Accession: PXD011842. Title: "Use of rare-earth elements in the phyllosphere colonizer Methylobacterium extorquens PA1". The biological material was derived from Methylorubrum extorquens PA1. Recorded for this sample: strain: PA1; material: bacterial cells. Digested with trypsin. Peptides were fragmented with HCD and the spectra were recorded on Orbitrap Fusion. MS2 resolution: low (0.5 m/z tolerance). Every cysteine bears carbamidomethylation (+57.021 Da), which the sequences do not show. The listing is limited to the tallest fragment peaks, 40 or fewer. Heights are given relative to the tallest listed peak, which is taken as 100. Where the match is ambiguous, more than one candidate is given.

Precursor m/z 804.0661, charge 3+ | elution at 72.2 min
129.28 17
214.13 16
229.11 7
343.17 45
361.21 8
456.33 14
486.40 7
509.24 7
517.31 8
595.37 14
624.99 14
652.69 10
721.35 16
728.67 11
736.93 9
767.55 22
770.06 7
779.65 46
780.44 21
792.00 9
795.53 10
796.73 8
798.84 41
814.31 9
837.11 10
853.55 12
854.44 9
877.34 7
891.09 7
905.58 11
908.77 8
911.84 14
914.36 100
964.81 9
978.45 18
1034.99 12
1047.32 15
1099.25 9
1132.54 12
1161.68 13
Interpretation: (+43.01)-AVELKPGDPTINDHLGDAYWR
Confidence: probable, 85%
Elemental formula: C107H160N30O34 | Theoretical neutral mass: 2409.1713 Da | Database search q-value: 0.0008 | Observed mass: 2409.176 Da
Assigned peaks: b2 (214.13), b3 (343.17), y2 (361.21), b4 (456.33), y8^2+ (509.24), b10-18^2+ (517.31), y4 (595.37), y17^3+ (652.69), y6 (767.55), y13^2+ (779.65), y14^2+ (837.11), b8 (853.55), b17^2+ (908.77), y16^2+ (914.36), y17^2+ (978.45), y18^2+ (1034.99), y19^2+ (1099.25), y9 (1132.54)